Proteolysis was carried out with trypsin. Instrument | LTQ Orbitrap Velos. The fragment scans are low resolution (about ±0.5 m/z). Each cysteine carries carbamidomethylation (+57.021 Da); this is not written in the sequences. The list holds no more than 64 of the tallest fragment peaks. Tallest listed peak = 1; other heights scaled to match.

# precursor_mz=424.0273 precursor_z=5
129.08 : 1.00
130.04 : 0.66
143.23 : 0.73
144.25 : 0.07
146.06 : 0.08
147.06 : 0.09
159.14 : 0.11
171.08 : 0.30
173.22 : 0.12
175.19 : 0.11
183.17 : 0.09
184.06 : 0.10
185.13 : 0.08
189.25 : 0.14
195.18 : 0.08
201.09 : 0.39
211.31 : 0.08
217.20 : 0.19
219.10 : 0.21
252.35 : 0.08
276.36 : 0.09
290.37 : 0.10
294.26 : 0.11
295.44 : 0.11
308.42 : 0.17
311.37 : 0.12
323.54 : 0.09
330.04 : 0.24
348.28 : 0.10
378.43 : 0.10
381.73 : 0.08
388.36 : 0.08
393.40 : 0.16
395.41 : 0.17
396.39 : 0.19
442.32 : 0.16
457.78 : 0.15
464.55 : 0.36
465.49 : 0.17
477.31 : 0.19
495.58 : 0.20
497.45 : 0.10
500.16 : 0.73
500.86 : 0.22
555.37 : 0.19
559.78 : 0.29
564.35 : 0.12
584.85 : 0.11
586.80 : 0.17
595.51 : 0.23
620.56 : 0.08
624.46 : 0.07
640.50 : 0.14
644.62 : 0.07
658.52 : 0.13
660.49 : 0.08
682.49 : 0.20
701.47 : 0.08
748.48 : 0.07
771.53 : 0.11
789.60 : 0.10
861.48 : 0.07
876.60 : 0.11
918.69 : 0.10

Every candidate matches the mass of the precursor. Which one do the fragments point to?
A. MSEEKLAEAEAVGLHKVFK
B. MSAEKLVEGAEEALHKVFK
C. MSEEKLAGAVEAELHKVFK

The answer is MSEEKLAEAEAVGLHKVFK, option A.

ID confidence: 99%
Interpreted peaks:
- y1-18, 129.08
- y9^2, 500.16
- b2-18, 201.09
- y8^2, 464.55
- b10^2, 559.78
- y5^2 or b3-18, 330.04
- b11^2, 595.51
- b2, 219.10
- b9^2, 495.58
- b4, 477.31
- b7^2, 395.41
- y3, 393.40
- y5-18, 640.50
- y5, 658.52
- y10^2, 564.35
- y6 or b7-18, 771.53
- y2, 294.26
- b7 or b15-18^2, 789.60
- b3, 348.28
- b8, 918.69
- y1, 147.06
- y2-18, 276.36
- b6-17, 701.47